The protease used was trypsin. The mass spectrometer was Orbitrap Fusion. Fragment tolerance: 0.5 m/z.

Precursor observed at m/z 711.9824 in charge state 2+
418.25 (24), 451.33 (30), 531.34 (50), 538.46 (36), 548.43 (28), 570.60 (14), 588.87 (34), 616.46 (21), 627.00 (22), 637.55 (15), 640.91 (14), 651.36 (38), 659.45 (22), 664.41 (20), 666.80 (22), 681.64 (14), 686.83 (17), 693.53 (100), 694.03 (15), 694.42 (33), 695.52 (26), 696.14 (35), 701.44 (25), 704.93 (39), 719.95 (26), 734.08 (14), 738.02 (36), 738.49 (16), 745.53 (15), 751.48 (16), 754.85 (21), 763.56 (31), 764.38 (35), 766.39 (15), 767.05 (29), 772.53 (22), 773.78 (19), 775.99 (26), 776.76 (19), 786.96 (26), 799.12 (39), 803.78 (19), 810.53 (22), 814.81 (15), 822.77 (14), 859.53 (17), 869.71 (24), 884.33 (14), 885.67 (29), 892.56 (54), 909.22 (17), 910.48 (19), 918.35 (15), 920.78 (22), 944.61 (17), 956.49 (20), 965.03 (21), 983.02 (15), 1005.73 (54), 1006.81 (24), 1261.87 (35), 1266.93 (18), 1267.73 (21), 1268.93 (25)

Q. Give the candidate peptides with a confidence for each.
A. (tmtpro)-LIQILSK(tmtpro)
Reliability: 98%

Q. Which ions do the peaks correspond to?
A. {"418.25": "b1", "451.33": "y1", "531.34": "b2", "538.46": "y2", "651.36": "y3", "659.45": "b3", "764.38": "y4", "772.53": "b4", "885.67": "b5", "892.56": "y5", "1005.73": "y6", "1006.81": "y6 M+1"}

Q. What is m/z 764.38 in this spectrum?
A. m/z 764.38 is y4: the last 4 residues (ILSK), charge 1+.